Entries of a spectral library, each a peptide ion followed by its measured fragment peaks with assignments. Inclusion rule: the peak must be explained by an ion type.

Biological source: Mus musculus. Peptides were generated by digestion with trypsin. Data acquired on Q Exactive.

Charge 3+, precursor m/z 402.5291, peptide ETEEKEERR
84.045, 79 (imm E-H2O)
84.081, 38 (imm K-NH3)
102.055, 100 (a1+)
112.087, 22 (imm R-NH3)
158.092, 10 (y1-NH3+)
166.114, 19 (y2++)
175.119, 79 (y1+)
203.103, 16 (a2+)
213.087, 19 (b2-H2O+)
230.635, 47 (y3++)
231.098, 10 (b2+)
286.151, 13 (y4-H2O++)
295.156, 17 (y4++)
331.219, 11 (y2+)
359.204, 45 (y5++)
359.516, 11 (y8+++)
396.527, 67 (p-H2O+++)
414.719, 24 (y6-H2O++)
415.215, 16 (y6-NH3++)
423.725, 64 (y6++)
479.241, 37 (y7-H2O++)
488.247, 73 (y7++)
516.240, 14 (b8++)
538.771, 21 (y8++)
572.280, 10 (y4-NH3+)
Probability correct: 99%

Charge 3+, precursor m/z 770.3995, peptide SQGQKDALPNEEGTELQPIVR
175.119, 28 (y1+)
183.151, 6 (internal LP-CO)
211.145, 6 (internal LP)
212.103, 53 (internal PN)
216.098, 26 (b2+)
231.096, 7 (internal TE)
274.189, 9 (y2+)
341.148, 45 (internal PNE)
428.254, 8 (internal KDAL)
470.189, 12 (internal PNEE)
484.324, 100 (y4+)
612.382, 50 (y5+)
715.333, 30 (b7+)
725.470, 58 (y6+)
828.422, 85 (b8+)
854.510, 35 (y7+)
955.553, 30 (y8+)
1012.583, 81 (y9+)
Probability correct: 99%